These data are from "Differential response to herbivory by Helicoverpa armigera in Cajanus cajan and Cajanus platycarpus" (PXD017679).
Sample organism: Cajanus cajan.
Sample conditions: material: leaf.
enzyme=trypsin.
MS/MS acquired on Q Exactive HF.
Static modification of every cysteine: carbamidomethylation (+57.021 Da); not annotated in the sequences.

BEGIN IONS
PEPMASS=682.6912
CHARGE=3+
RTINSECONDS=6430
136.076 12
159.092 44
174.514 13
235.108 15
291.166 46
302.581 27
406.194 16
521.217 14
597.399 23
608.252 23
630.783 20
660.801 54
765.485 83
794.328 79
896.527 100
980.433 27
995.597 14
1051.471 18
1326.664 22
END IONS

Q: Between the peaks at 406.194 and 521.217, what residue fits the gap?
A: The peaks are 115.023 apart, matching aspartate (D) with residue mass 115.027.

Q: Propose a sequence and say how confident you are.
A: KLELLPAMVASVWSDDGSK (confident, 99%)

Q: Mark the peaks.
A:
291.166: y3
406.194: y4
521.217: y5
608.252: y6
794.328: y7
980.433: y9
1051.471: y10
597.399: b5
765.485: b7
896.527: b8
995.597: b9
159.092: imm W

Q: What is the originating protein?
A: Importin subunit alpha (KK1_010532, A0A151TW86), residues 72 to 90.

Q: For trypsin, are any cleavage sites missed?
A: 1, after K1.

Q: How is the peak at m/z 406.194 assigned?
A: The ion y4 gives the peak at m/z 406.194; it corresponds to the last 4 residues (DGSK), charge 1+.